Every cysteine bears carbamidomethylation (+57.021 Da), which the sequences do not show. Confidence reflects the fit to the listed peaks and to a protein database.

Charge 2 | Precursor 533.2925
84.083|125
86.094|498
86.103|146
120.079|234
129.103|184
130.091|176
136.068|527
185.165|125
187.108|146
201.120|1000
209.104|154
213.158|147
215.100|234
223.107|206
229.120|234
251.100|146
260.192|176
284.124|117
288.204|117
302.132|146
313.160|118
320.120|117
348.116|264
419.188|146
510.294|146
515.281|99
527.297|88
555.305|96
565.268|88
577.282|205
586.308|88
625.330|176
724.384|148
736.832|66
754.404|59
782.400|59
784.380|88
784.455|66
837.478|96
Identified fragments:
- a2, 201.120
- imm L/I, 86.094
- b2, 229.120
- y1-H2O, 129.103
- y2, 260.192
- y5, 625.330
- y6, 724.384
- y4, 510.294
- y5++, 313.160
- y7, 837.478
Best match: DLIVDSYIK
Certainty: 0.99
Not ruled out: nothing close
Modifications: none; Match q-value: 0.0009; From protein: Modulator of FtsH protease HflC (hflC, P0ABC5); Location: 86-94; Organism: Escherichia coli; Order not fixed by the main ion series: D1-L2, S6-Y7, I8-K9

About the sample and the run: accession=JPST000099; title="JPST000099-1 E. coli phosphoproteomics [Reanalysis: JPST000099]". The sample comes from Escherichia coli. Sample conditions: extract: phosphopeptide enrichment. Cleaved with trypsin. Run on TripleTOF 5600.